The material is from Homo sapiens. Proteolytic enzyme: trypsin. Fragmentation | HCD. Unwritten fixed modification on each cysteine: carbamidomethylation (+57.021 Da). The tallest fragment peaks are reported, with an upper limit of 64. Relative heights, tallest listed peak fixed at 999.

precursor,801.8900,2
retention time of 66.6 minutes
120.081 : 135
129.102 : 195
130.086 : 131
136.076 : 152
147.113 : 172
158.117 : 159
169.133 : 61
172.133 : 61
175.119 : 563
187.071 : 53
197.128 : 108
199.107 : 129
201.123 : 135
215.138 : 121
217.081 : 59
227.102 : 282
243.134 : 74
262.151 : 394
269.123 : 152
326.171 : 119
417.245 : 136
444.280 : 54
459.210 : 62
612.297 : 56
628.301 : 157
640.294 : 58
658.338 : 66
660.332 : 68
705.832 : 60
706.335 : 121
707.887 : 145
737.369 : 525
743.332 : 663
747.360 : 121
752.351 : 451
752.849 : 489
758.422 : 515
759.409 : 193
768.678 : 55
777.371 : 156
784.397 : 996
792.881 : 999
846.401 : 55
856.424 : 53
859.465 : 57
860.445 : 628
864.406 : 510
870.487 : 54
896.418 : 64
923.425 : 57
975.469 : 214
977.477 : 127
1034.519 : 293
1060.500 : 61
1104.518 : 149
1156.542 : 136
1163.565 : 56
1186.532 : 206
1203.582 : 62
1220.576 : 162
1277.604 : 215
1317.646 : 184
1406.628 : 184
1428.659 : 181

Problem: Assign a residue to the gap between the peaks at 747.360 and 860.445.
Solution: Between the peaks lies a gap of 113.085, matching leucine or isoleucine (L/I), for which the residue mass is 113.084.

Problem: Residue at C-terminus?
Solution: Arginine, written R.

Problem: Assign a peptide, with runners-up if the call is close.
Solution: ERNVEDLSGGELQ[+0.9840]R
Confidence: 0.99

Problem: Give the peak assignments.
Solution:
792.881,precursor-18^2
743.332,b6
860.445,y8
175.119,y1
737.369,y13^2
975.469,y9
1186.532,b11
1317.646,y12
1428.659,b13
628.301,b5
269.123,b2-17
1104.518,y10
417.245,y3
201.123,internal LS
747.360,y7
215.138,internal EL-28
243.134,internal EL
660.332,y6
1203.582,y11
705.832,b13-18^2
856.424,b7
187.071,internal GE

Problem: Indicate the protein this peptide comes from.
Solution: ATP-binding cassette sub-family E member 1 (ABCE1, P61221), residues 211 to 224.

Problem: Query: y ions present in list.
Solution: y1, y3, y6, y7, y8, y9, y10, y11, y12 and y13.